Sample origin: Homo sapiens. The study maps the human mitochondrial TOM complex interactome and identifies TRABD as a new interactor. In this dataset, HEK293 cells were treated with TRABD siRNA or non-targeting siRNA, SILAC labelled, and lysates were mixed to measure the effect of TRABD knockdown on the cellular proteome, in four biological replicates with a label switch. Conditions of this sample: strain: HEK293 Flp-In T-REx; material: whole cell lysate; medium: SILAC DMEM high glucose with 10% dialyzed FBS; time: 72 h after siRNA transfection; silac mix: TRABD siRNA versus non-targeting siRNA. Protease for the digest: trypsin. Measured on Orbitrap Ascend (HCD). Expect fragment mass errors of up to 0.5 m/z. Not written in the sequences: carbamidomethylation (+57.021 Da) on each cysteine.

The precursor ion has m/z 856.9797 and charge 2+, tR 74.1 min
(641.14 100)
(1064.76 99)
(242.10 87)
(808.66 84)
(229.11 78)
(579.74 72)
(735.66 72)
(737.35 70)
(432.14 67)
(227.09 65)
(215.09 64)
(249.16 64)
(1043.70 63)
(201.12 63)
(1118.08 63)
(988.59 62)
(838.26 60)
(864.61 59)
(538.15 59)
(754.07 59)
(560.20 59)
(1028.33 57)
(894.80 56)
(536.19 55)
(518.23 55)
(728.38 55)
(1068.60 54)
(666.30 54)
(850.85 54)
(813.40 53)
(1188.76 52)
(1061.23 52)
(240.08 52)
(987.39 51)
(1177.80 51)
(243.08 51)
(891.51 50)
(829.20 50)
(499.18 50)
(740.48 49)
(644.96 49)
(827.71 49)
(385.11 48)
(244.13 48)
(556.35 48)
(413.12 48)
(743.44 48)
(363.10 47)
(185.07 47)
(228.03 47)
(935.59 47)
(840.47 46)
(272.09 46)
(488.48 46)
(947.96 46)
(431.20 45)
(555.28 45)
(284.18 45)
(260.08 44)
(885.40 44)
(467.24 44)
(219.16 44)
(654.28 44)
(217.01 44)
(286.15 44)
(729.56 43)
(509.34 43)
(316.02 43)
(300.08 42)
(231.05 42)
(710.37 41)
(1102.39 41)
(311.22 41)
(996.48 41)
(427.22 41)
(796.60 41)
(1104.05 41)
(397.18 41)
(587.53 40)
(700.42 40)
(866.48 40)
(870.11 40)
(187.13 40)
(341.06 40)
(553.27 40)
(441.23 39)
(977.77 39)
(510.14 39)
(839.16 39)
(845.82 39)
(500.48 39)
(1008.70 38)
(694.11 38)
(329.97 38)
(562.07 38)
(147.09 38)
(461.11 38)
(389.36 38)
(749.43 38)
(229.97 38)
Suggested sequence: EFGDSLSLEILQIIK(+8)
Est. probability: 0.55
Other candidates: something else 0.45
Measured neutral mass: 1711.945 Da
Assigned peaks: 509.34 is y4, 735.66 is y6, 864.61 is y7, 977.77 is y8, 1064.76 is y9, 1177.80 is y10, 536.19 is b5, 249.16 is a2